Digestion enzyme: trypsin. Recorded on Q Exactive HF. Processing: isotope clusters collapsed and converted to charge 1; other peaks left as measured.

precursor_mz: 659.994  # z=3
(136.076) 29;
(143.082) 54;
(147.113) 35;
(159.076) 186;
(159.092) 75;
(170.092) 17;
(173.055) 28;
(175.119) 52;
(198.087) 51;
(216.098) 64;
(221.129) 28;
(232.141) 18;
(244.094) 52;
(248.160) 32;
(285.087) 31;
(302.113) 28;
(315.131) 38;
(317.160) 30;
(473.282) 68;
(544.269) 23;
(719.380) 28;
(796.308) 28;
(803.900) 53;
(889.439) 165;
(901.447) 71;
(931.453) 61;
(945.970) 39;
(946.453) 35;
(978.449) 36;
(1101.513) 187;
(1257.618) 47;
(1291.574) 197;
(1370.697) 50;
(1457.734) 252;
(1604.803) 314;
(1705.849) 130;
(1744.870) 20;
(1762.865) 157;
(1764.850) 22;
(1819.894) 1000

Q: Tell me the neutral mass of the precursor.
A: It comes to 1976.960 Da, via (m/z − 1.00728) × 3.

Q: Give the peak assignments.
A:
b2: 159.076
y1: 175.119
b3-H2O: 198.087
b3: 216.098
y2: 232.141
int GEQ: 315.131
y4: 473.282
y8: 889.439
y17-H2O++: 901.447
y18++: 945.970
y10: 1101.513
y11: 1257.618
y12: 1370.697
y13: 1457.734
y14: 1604.803
y15: 1705.849
y16-H2O: 1744.870
y16: 1762.865
y17: 1819.894

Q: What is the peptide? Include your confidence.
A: SAGGTFSIRPDTEGEQLGR
Reliability: firm, 99%

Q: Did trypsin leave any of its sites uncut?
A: None were missed.

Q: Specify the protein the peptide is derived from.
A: Histidine kinase/HSP90-like ATPase domain-containing protein (BJF96_g10073, A0AA44W839), residues 150 to 168; number of other genes with the same peptide: 1.

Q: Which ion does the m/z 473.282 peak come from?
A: Peak m/z 473.282 -> y4: the last 4 residues (QLGR), charge 1+.

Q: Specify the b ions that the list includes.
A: b2 and b3.